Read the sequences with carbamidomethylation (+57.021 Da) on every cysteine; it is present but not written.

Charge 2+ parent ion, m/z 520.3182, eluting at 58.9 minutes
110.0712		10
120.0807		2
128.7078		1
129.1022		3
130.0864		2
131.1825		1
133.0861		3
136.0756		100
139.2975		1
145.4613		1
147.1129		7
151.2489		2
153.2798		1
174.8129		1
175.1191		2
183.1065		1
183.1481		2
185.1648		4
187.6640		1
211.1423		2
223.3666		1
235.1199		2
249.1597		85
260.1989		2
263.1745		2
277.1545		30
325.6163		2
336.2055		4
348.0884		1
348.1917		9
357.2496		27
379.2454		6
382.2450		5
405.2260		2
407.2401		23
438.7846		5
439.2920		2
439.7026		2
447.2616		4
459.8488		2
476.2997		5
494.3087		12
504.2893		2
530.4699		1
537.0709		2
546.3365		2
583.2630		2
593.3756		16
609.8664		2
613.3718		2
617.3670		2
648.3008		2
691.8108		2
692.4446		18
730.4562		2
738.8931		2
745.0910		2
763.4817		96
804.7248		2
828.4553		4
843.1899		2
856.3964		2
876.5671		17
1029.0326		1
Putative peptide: YLAVVHPIK
Probability correct: 99%
Mods: none | Formula: C51H82N12O11 | Theoretical neutral mass: 1038.6226 Da | Precursor mass error: -0.7 ppm | Precursor neutral mass: 1038.622 Da | Residues the ladder does not order: none
Interpreted peaks:
110.0712 → immonium H
129.1022 → y1-18
130.0864 → y1-17
136.0756 → immonium Y
147.1129 → y1
183.1481 → internal PI-28
211.1423 → internal PI
235.1199 → internal HP
249.1597 → a2
260.1989 → y2
277.1545 → b2
336.2055 → internal VVH
348.1917 → b3
357.2496 → y3
382.2450 → y7^2
407.2401 → internal AVVH
438.7846 → y8^2
447.2616 → b4
476.2997 → y4-18
494.3087 → y4
593.3756 → y5
692.4446 → y6
763.4817 → y7
876.5671 → y8

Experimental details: Species sampled: Homo sapiens. The protein sample was treated with trypsin for digestion. The method of fragmentation was HCD.